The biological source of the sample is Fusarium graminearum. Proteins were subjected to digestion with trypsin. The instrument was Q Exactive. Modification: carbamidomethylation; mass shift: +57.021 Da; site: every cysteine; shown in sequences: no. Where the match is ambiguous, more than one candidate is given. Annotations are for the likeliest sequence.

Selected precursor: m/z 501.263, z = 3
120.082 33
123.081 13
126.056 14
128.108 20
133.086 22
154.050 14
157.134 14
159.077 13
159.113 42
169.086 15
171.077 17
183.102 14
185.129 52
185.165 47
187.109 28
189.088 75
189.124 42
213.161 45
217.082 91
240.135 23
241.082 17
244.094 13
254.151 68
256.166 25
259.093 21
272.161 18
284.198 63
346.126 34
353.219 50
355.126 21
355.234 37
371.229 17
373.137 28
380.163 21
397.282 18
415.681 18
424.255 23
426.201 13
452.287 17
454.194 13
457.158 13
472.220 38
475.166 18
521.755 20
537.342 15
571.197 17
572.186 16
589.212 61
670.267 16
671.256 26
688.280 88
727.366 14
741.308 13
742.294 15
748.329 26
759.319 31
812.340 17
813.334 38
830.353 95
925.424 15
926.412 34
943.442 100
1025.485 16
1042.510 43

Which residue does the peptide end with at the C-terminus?
Alanine (A).

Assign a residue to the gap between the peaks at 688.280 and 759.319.
Peak-to-peak difference 71.039; matches alanine (A), residue mass 71.037.

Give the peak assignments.
internal AL-CO (157.134) | internal AS (159.077) | internal SV-CO (159.113) | internal AL (185.129) | internal LV-CO (185.165) | internal SV (187.109) | a2 (189.088) | y2 (189.124) | internal LV (213.161) | b2 (217.082) | internal EE-H2O (241.082) | internal EN (244.094) | internal IAS-H2O (254.151) | internal AAL (256.166) | internal EE (259.093) | internal IAS (272.161) | internal ALV (284.198) | b3 (346.126) | internal EEN-H2O (355.126) | internal VAAL (355.234) | internal VIAS (371.229) | internal EEN (373.137) | internal ALVI (397.282) | b4-H2O (457.158) | b4 (475.166) | b5-H2O (571.197) | b5-NH3 (572.186) | b5 (589.212) | b6-H2O (670.267) | b6-NH3 (671.256) | b6 (688.280) | b7-H2O (741.308) | b7-NH3 (742.294) | b7 (759.319) | b8-H2O (812.340) | b8-NH3 (813.334) | b8 (830.353) | b9-H2O (925.424) | b9-NH3 (926.412) | b9 (943.442) | b10-NH3 (1025.485) | b10 (1042.510)

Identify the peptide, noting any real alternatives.
SEEENVAALVIASVA
Posterior probability: 0.99